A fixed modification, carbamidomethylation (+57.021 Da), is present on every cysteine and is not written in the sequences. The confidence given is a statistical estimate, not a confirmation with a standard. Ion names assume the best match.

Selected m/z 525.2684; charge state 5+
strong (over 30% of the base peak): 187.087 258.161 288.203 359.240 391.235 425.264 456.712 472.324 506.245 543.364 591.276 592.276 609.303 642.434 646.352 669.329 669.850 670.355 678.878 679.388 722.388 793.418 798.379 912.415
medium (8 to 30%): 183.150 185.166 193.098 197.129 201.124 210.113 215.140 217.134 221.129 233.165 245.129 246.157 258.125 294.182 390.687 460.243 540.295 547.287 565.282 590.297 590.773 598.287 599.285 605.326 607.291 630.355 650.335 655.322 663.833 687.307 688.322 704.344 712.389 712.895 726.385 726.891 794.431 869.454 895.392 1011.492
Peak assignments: {"y7": 912.42, "y8++": 506.25, "y5": 669.33, "y3": 425.26, "y7++": 456.71, "y9-NH3++ iso1": 591.28, "y2": 288.20, "y6": 798.38, "y4": 540.30, "y9-NH3++": 590.77, "y9++": 599.29, "b11++": 663.83, "b11-NH3++": 655.32, "y8": 1011.49, "b10++": 607.29, "b10-H2O++": 598.29, "y7-NH3": 895.39, "y6-H2O++": 390.69}
Shortlist:
  GIWHNDNKTFLVWVNEEDHLR (very likely, 90%)
Modified residues: none | Molecular formula: C119H172N34O34 | Calculated mass: 2621.2775 Da | Precursor mass error: +10.7 ppm | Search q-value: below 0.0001 | Species: Homo sapiens | Observed mass: 2621.306 Da | Residues the ladder does not order: G1-F10, L20-R21

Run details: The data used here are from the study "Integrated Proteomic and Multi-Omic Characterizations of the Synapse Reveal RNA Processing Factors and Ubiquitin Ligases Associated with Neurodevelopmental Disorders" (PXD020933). Species listed for the study: Homo sapiens and Mus musculus. Experimental condition: strain: hiPSC-derived induced neurons; material: induced neurons; time: 3 weeks; extract: postsynaptic density fraction. The protease used was trypsin. Instrument: Q Exactive, HCD.